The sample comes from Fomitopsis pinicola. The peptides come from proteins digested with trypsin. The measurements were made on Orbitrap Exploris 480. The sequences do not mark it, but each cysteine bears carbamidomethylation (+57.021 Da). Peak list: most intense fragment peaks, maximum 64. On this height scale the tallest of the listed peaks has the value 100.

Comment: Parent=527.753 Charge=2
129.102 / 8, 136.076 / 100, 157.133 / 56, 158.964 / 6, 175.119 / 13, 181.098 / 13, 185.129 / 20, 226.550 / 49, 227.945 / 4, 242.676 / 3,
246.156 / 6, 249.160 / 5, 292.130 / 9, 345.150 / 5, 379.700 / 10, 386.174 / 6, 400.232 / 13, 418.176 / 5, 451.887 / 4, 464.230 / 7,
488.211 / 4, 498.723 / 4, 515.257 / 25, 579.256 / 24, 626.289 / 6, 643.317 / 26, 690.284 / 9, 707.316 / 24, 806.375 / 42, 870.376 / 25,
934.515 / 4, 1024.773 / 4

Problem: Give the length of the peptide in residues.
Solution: Number of residues: 9.

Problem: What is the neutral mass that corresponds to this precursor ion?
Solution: First m/z − 1.00728, then × 2: 1053.491 Da.

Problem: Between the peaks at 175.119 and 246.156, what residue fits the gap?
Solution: Difference 71.037, in line with alanine (A) (residue mass 71.037).

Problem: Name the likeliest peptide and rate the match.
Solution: ALYQDM(+15.99)AAR - confident, 99%

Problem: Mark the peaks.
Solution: 175.12 = y1, 246.16 = y2, 464.23 = y4, 579.26 = y5, 707.32 = y6, 870.38 = y7, 185.13 = b2, 400.23 = y4-CH4SO, 515.26 = y5-CH4SO, 643.32 = y6-CH4SO, 690.28 = y6-NH3, 806.38 = y7-CH4SO, 157.13 = a2, 292.13 = int(YQ), 136.08 = Imm-Y

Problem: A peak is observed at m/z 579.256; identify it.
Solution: m/z 579.256, ion y5, the last 5 residues (DMAAR), charge 1+.

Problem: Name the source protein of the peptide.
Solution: 60S ribosomal protein L20 (DAEQUDRAFT_753213, A0A165L0F2, Daedalea quercina), residues 104 to 112 (not unique: other genes encoding it, 1).